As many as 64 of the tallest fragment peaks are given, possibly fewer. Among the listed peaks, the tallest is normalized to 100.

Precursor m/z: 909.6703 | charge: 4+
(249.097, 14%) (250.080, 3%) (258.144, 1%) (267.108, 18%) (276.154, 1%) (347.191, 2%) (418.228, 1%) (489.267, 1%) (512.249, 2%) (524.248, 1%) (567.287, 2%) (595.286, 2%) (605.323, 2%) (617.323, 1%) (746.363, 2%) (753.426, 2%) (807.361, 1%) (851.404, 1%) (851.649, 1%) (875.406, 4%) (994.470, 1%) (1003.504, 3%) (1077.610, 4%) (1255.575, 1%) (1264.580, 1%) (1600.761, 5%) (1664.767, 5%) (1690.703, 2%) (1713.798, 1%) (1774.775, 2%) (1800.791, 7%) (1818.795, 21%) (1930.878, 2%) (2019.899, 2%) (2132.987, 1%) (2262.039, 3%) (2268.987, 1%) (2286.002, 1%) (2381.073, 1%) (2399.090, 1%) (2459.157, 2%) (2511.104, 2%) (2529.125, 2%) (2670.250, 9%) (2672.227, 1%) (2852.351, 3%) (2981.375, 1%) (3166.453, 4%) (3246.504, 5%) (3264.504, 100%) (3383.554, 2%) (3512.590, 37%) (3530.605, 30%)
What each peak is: 267.11 = b2 | 249.10 = b2-H2O | 2670.25 = y22 | 1600.76 = y14 | 875.41 = y8 | 1003.50 = y9 | 746.36 = y7 | 347.19 = y3 | 512.25 = internal PWEV | 418.23 = y4 | 617.32 = y6 | 276.15 = y2 | 258.14 = y2-H2O | 489.27 = y5
First choice: EHPWEVM[Carbamidomethyl]PDLYFYRDPEEIEKEEQAAAEK (30%)

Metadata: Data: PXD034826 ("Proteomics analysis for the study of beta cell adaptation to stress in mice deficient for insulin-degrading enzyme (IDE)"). Organism(s): Mus musculus. Experimental condition: strain: NOD; material: pancreatic islets. The protease here was trypsin. Run on timsTOF. The peak lists were processed by MaxQuant, which moves fragments of known charge to their 1+ m/z.